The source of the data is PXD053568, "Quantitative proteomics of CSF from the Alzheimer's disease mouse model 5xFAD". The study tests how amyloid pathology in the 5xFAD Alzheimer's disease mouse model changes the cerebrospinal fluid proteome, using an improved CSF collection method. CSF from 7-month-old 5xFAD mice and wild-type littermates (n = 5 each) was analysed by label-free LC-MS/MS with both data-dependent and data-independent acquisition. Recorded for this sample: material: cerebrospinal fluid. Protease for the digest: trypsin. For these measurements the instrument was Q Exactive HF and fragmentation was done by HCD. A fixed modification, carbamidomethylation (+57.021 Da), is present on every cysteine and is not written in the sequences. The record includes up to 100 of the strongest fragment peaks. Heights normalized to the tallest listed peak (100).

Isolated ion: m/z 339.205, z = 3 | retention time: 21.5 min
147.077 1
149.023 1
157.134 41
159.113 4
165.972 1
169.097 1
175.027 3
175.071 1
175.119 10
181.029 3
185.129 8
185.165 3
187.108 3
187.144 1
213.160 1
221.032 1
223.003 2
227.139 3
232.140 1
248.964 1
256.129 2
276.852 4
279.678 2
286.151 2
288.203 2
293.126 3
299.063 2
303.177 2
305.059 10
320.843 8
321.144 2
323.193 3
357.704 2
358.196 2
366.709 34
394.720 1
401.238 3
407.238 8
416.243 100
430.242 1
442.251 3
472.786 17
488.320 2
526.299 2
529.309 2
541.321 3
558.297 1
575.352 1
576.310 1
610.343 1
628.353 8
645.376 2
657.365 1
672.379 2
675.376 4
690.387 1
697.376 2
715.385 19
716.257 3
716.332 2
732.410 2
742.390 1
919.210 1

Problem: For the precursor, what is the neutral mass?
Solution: That works out to 1014.593 Da: (m/z − 1.00728) × 3.

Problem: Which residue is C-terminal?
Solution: That is arginine (R).

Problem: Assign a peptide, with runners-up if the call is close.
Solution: ALVSSVRQR
Probability correct: 99%

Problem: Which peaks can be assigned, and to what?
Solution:
175.119  y1
303.177  y2
279.678  y4 2+
645.376  y5
323.193  y5 2+
732.410  y6
366.709  y6 2+
416.243  y7 2+
472.786  y8 2+
185.129  b2
286.151  y2-NH3
442.251  y3-NH3
541.321  y4-NH3
628.353  y5-NH3
715.385  y6-NH3
357.704  y6-H2O 2+
358.196  y6-NH3 2+
407.238  y7-H2O 2+
157.134  a2
147.077  int(SS-CO)
159.113  int(VS-CO)
169.097  int(VS-H2O)
175.071  int(SS)
185.165  int(LV-CO)
187.108  int(VS)
213.160  int(LV)
430.242  int(SSVR)

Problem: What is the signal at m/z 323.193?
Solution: The ion y5 2+ accounts for m/z 323.193: the last 5 residues (SVRQR), charge 2+.

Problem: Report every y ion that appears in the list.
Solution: y1, y2, y4, y5, y6, y7 and y8.

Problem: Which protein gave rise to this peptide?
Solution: Albumin (Alb, P07724), residues 213 to 221.

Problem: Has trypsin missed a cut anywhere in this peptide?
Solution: 1, namely after R7.